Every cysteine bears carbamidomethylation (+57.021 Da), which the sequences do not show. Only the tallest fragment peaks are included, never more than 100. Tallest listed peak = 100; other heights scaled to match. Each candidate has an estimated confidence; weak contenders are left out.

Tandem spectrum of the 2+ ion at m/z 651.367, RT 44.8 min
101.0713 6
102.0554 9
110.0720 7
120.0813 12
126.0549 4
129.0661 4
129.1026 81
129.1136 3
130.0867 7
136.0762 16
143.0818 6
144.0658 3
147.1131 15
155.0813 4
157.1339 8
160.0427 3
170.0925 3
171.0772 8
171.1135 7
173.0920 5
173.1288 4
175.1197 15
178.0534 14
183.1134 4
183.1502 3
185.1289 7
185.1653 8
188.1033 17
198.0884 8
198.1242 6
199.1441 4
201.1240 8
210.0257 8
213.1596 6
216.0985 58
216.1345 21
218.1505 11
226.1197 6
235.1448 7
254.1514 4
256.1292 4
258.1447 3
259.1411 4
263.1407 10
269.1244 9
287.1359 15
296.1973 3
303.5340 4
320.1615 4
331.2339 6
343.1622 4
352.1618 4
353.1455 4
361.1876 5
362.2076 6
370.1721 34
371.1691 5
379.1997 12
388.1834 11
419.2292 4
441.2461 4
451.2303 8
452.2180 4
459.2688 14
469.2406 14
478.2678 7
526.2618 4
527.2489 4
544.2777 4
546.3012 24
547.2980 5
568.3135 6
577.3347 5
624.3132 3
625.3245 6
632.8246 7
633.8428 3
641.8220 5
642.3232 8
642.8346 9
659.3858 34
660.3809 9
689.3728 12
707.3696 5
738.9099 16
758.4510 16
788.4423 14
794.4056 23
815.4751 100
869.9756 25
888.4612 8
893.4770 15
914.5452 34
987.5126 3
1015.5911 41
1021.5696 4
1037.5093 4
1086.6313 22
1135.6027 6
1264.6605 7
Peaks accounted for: 175.1197 = y(1) | 459.2688 = y(4) | 546.3012 = y(5) | 659.3858 = y(6) | 758.4510 = y(7) | 815.4751 = y(8) | 914.5452 = y(9) | 1015.5911 = y(10) | 1086.6313 = y(11) | 216.0985 = b(2) | 287.1359 = b(3) | 388.1834 = b(4) | 544.2777 = b(6) | 198.0884 = b(2)-H2O | 269.1244 = b(3)-H2O | 370.1721 = b(4)-H2O | 469.2406 = b(5)-H2O | 526.2618 = b(6)-H2O | 527.2489 = b(6)-NH3 | 188.1033 = a(2) | 259.1411 = a(3) | 155.0813 = int TA-H2O | 171.1135 = int GL | 173.0920 = int TA | 173.1288 = int TV-CO | 183.1134 = int TV-H2O | 185.1653 = int VI-CO | 201.1240 = int TV | 213.1596 = int VI | 258.1447 = int TVG | 129.1136 = imm. R
Interpretation: NTATVGVISGLNR, 99%
Theoretical neutral mass: 1300.7099 Da
Share of listed intensity explained: 48%
Order not shown by the fragments: N1-T2, G10-N12

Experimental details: Organism of origin: Cohnella sp. Digest: trypsin. The fragmentation method was HCD, and the measurements were made on Q Exactive HF.